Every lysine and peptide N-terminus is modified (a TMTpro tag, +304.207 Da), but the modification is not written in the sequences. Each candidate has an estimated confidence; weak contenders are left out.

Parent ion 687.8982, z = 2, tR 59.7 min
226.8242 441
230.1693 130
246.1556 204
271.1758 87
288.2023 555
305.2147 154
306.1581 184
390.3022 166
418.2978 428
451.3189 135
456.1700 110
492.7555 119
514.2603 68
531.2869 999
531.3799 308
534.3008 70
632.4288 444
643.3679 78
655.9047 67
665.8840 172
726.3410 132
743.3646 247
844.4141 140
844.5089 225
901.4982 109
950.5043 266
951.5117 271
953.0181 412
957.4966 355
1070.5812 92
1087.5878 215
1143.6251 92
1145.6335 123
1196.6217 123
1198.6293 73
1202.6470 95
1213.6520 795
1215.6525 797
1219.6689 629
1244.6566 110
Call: LITPDNEIR
Confidence: near certain
Modified residues: only the fixed ones; Formula: C54[13C]7H104N14[15N]2O19; Explained intensity: 45%; Protein match: Cell wall surface anchor family protein (Bd1334, Q6MNC5); Residues: 135-143; Protein's organism: Bdellovibrio bacteriovorus; Measured neutral mass: 1373.782 Da
Matched peaks: y2 (288.2023) | y4 (531.2869) | y6 (743.3646) | y7 (844.4141) | y8 (957.4966) | b1 (418.2978) | b2 (531.3799) | b3 (632.4288) | b5 (844.5089) | b7 (1087.5878) | y2-NH3 (271.1758) | y4-NH3 (514.2603) | y6-NH3 (726.3410) | a1 (390.3022) | internal PDNE (456.1700) | cleaved tag (305.2147)

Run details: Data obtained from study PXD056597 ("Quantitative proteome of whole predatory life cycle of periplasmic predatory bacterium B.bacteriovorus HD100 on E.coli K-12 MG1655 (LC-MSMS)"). Sampled organism(s): Bdellovibrio bacteriovorus HD100. Sample conditions: strain: HD100 and K-12 MG1655; material: cell pellet; genotype: wild type; medium: Ca/HEPES buffer. The proteins were cleaved with trypsin. Mass spectrometer: Orbitrap Fusion Lumos.